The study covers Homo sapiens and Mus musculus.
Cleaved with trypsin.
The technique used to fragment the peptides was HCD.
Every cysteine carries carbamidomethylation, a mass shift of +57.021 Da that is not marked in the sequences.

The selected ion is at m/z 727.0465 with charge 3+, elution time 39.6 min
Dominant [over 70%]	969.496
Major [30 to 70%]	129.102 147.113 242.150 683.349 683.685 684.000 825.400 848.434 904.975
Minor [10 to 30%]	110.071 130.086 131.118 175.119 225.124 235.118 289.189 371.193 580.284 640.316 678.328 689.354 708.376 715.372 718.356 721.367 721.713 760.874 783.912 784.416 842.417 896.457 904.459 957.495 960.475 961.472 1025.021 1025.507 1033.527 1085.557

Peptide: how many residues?
Length: 19 residues.

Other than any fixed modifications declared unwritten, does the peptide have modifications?
Modifications to report: none.

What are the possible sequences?
IQELEHQRGALMNEIQAAK - 99%

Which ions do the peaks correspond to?
mz,ion
110.07,immonium H
129.10,y1-H2O
130.09,y1-NH3
147.11,y1
225.12,b2-NH3
242.15,b2
289.19,y3
371.19,b3
689.35,y18 3+
721.37,precursor-NH3 3+
783.91,y14 2+
784.42,y14 2+ isotope
825.40,b14 2+
848.43,y15 2+
896.46,y16-NH3 2+
904.46,y8
904.98,y16 2+
969.50,y17 2+
1025.02,y18-NH3 2+
1033.53,y18 2+